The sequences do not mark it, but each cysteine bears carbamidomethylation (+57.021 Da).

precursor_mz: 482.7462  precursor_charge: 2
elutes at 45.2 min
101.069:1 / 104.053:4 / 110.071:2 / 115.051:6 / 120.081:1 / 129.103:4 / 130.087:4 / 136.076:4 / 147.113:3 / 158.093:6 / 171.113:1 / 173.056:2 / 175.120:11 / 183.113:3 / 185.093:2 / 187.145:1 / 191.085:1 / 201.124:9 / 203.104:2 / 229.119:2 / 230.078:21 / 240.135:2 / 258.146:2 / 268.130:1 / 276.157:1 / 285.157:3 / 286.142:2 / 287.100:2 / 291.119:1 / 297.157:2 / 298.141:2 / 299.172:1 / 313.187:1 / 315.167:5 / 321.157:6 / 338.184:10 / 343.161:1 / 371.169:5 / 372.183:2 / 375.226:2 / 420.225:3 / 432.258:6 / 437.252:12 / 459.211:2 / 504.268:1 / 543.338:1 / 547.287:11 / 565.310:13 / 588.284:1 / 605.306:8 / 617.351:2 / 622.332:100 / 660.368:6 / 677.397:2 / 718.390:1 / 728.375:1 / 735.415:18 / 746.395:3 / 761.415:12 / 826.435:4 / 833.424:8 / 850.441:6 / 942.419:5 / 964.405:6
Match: GGDLGQVYR (prob. 0.99)
Elemental formula: C41H65N13O14
Calculated mass: 963.4774 Da
Mass error: +0.5 ppm
Bonds covered: 7 of 8
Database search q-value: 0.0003
Neutral mass: 963.478 Da
Fragment annotation:
ion	m/z
b2	115.05
imm Y	136.08
y1-NH3	158.09
internal LG	171.11
internal GD	173.06
y1	175.12
internal DL-CO	201.12
internal DL	229.12
b3	230.08
internal GQV	285.16
internal GDL	286.14
internal LGQ	299.17
a4	315.17
y2-NH3	321.16
y2	338.18
b4	343.16
y3-NH3	420.23
y3	437.25
y4	565.31
y5-NH3	605.31
y5	622.33
y6-NH3	718.39
y6	735.42
y7-NH3	833.42
y7	850.44

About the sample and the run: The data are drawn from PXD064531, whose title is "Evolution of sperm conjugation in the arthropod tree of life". Conditions of this sample: organism: Cuerna striata; material: spermatostyles (pooled from several males); extract: SDS-PAGE gel slice, in-gel tryptic digest; fraction: gel slice 4. Proteins were proteolysed with trypsin. MS used: Orbitrap Fusion Lumos.